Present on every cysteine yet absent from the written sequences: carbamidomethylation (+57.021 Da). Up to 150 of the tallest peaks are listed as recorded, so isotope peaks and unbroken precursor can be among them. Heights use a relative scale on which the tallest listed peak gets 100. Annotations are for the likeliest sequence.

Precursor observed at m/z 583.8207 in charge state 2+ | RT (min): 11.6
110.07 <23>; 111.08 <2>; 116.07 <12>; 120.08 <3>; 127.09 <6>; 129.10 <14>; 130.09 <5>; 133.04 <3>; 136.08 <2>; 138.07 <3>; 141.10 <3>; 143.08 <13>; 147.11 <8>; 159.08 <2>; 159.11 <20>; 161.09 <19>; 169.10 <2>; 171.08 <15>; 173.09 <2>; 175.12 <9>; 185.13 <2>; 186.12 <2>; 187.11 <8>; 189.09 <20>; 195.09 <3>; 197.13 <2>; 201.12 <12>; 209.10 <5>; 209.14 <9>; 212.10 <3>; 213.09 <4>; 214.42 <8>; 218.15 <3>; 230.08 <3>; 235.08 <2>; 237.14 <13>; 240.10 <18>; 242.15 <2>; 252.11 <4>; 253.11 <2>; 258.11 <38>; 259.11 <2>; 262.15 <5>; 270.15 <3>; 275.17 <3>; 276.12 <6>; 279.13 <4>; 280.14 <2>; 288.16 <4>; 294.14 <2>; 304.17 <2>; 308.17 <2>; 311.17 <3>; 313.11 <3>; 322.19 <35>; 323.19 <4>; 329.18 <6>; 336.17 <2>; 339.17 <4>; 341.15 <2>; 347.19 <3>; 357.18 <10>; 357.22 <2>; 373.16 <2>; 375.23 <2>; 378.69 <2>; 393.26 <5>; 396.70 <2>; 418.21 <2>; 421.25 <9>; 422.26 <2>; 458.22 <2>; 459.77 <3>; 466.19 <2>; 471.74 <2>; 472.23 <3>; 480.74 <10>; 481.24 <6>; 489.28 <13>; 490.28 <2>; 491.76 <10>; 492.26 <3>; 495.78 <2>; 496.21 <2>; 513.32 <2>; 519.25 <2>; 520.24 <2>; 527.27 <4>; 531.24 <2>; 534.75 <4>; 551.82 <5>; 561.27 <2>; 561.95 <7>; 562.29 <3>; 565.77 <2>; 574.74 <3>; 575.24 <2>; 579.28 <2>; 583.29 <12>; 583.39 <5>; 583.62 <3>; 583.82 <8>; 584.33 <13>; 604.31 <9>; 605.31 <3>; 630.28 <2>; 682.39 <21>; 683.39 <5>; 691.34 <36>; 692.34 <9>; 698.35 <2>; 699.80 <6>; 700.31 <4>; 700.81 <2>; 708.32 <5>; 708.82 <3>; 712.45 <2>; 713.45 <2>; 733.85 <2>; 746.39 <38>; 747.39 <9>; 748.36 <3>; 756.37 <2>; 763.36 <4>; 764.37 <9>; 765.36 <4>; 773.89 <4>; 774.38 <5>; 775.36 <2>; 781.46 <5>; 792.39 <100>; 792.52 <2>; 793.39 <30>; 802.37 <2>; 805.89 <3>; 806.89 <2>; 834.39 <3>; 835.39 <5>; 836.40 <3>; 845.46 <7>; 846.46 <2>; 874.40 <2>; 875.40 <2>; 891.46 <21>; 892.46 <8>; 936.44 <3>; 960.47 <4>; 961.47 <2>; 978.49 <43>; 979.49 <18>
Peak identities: y1 +K (147.11); y2 +A (218.15); y3 +G (275.17); y7 (746.39); y8 +V (845.46); y9++ +H (491.76); b2 +IA (185.13); b3 +H (322.19); b4 +V (421.25); y1-H2O (129.10); y1-NH3 (130.09); y2-NH3 (201.12); y7-CH4SO (682.39); y8-CH4SO (781.46); a4 (393.26); p-CH4SO++ (551.82); imm. H (110.07); imm. H isotope (111.08); b3 isotope (323.19); y7 isotope (747.39); y8 isotope (846.46)
Leading candidate: IAHVPM(ox)QVGAK [0.99]
Modified residues: oxidation on M6
Molecular formula: C51H87N15O14S
Calculated monoisotopic mass: 1165.6278 Da
Precursor mass error: -0.8 ppm
Bonds covered: 6 of 10
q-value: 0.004
Organism: Danio rerio
Observed mass: 1165.627 Da

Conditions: Source organism: Danio rerio. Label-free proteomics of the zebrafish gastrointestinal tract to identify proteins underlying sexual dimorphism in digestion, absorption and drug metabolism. Sample details: material: gastrointestinal tract. Proteolysis: trypsin. Instrument = Q Exactive HF; fragmentation = HCD.